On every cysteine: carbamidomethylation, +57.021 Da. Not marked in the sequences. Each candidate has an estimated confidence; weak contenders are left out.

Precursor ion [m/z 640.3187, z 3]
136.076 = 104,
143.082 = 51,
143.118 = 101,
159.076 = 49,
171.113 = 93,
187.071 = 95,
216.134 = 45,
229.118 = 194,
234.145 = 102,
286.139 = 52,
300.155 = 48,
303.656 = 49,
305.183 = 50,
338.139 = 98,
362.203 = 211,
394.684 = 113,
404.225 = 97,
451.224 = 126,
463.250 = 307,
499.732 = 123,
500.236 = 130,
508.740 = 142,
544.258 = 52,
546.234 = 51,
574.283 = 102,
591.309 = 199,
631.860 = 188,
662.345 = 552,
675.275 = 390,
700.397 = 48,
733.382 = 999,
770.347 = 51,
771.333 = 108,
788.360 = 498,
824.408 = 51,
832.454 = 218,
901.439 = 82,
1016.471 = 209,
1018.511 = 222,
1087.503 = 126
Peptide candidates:
1. [+27.9949]-M[+15.9949]NKQELIDAVAAQTGASK (confidence 0.80)
Neutral mass: 1917.934 Da
Peak labels: 143.08 [int(AA)], 143.12 [int(AV-CO)], 159.08 [int(TG)], 171.11 [int(AV)], 187.07 [int(DA)], 216.13 [y2-H2O], 229.12 [int(ID)], 234.15 [y2], 286.14 [int(DAV)], 300.16 [int(IDA)], 305.18 [y3], 338.14 [b5(2+)], 362.20 [y4], 394.68 [b6(2+)], 451.22 [b7(2+)], 463.25 [y5], 499.73 [b8-H2O(2+)], 500.24 [b8-H2O(2+) isotope], 508.74 [b8(2+)], 544.26 [b9(2+)], 546.23 [b4], 574.28 [y6-NH3], 591.31 [y6], 662.35 [y7], 675.28 [b5], 733.38 [y8], 770.35 [b6-H2O], 771.33 [b6-NH3], 788.36 [b6], 832.45 [y9], 901.44 [b7], 1016.47 [b8], 1018.51 [y11], 1087.50 [b9]

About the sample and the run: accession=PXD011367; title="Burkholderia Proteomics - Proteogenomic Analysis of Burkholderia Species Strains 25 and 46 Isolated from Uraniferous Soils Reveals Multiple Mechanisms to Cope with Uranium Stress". The sample comes from Burkholderia sp. H5.7(2011). The sample: strain: SRS-46; genome: SAMN08567954; material: cells; treatment: untreated (no uranium); dose: 0 µM uranium; time: 1 day; medium: 4 M medium with 0.04% yeast extract. The sample was digested using trypsin. Spectra from Q Exactive.